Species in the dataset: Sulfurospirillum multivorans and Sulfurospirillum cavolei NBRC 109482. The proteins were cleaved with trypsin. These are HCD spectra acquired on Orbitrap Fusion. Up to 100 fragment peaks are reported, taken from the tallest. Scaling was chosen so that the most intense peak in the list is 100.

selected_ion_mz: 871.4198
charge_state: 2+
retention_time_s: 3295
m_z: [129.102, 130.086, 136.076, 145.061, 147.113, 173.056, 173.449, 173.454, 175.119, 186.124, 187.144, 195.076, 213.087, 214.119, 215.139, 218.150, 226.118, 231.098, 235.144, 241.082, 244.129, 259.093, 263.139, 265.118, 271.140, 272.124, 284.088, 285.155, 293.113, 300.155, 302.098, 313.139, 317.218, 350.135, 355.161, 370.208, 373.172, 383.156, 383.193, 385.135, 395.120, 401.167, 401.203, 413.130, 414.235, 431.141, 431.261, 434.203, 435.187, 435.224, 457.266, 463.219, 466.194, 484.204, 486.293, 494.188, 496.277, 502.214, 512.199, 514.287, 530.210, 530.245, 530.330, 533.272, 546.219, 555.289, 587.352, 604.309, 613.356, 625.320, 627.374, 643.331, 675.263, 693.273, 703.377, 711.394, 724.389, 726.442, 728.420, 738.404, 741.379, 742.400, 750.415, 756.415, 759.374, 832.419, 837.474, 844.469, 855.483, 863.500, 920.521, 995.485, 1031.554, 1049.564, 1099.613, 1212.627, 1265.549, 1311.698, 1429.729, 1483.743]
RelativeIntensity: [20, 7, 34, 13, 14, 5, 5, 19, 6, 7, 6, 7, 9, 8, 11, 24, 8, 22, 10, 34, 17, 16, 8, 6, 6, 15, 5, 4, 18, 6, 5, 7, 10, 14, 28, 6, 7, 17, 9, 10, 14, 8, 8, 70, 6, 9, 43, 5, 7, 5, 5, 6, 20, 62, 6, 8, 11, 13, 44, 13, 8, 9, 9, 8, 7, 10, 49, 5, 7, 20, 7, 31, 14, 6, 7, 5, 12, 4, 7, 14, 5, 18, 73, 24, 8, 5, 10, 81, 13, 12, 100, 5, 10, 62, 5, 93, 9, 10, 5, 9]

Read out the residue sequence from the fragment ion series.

Taking the precursor at m/z 871.4198 with its charge of 2+, we get a neutral mass of 1740.825 Da.

Here is the y series, read from the C-terminus and starting from water plus a proton (19.018):
y1 147.113: +128.095 = K
y2 218.150: +71.037 = A
y3 317.218: +99.068 = V
y4 431.261: +114.043 = N
y5 530.330: +99.069 = V
y6 587.352: +57.022 = G
y7 750.415: +163.063 = Y
y8 863.500: +113.085 = L/I
y9 920.521: +57.021 = G
y10 1049.564: +129.043 = E
y11 1212.627: +163.063 = Y
y12 1311.698: +99.071 = V
y14 1483.743: +172.045 = perhaps D + G (order unknown)
The whole peptide (MH+) lies 258.09 above the last y ion, matching possibly E + E

Reading from the N-terminal end, the b series starts at a proton (1.007):
b2 259.093: +258.086 = possibly E + E
b4 431.141: +172.048 = perhaps D + G (order unknown)
b5 530.210: +99.069 = V
b6 693.273: +163.063 = Y

Reading, N- to C-terminus: [258.086 Da][172.048 Da]VYEGLYGVNVAK (unresolved stretches are given as masses). Mass does not tell L from I, so L stands for either.

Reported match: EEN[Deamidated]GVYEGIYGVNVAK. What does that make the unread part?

Gap 258.086 -> EE (258.085)
Gap 172.048 -> N[Deamidated]G (172.048)
Calculated mass 1740.821 Da; observed 1740.825 Da.

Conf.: firm
Peak labels:
  129.102 y1-H2O
  130.086 y1-NH3
  136.076 imm Y
  145.061 int N[Deamidated]G-CO
  147.113 y1
  173.056 int N[Deamidated]G
  186.124 int VN-CO
  214.119 int VN
  218.150 y2
  231.098 a2
  235.144 int VY-CO
  241.082 b2-H2O
  259.093 b2
  263.139 int VY
  265.118 int YE-CO
  271.140 int GVN
  272.124 int N[Deamidated]GV
  284.088 int EN[Deamidated]G-H2O
  285.155 int NVA
  293.113 int YE
  300.155 int EGI
  302.098 int EN[Deamidated]G
  317.218 y3
  350.135 int YEG
  370.208 int GVNV
  401.167 int EN[Deamidated]GV
  413.130 b4-H2O
  414.235 y4-NH3
  431.141 b4
  431.261 y4
  434.203 int YGVN
  435.187 int N[Deamidated]GVY
  463.219 int YEGI
  502.214 a5
  512.199 b5-H2O
  530.210 b5
  530.330 y5
  587.352 y6
  675.263 b6-H2O
  693.273 b6
  750.415 y7
  863.500 y8
  920.521 y9
  1031.554 y10-H2O
  1049.564 y10
  1212.627 y11
  1311.698 y12
  1483.743 y14